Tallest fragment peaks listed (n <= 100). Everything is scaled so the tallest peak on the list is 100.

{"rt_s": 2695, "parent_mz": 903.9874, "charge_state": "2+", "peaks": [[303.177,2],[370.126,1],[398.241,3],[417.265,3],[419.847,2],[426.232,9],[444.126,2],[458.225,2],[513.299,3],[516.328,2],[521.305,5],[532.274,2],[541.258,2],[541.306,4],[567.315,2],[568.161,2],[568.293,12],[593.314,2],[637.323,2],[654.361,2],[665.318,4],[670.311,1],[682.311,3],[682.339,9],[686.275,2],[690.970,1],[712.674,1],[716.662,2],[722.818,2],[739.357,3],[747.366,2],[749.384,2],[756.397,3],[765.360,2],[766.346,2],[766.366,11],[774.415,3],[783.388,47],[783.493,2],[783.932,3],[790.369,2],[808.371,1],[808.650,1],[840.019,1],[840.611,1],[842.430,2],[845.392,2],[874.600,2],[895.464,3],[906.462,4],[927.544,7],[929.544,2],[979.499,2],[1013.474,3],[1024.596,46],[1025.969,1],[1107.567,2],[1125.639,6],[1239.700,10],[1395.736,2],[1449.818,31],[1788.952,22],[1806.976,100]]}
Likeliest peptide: LEDPINTPPPAFVLGAR - 0.90
Modified residues: none | Formula: C83H131N21O24 | Precursor mass error: -4.1 ppm | Share of listed intensity explained: 68% | Precursor neutral mass: 1805.960 Da | Order not fixed by the main ion series: L1-D3, P4-I5, P9-L14, G15-R17
Peaks accounted for: prec = 1806.976, b(7) = 783.388, y(10) = 1024.596, y(14) = 1449.818, b(5) = 568.293, b(7)-NH3 = 766.366, b(6) = 682.339, internal PINT = 426.232, y(9) = 927.544, y(11) = 1125.639, b(6)-NH3 = 665.318, y(15)-NH3^2 = 774.415, y(3) = 303.177

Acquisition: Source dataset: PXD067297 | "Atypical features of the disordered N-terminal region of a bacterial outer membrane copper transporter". In terms of species, the sample is from Caulobacter vibrioides NA1000. Experimental condition: strain: NA1000; medium: PYE. Protease: trypsin. Which instrument? timsTOF Pro.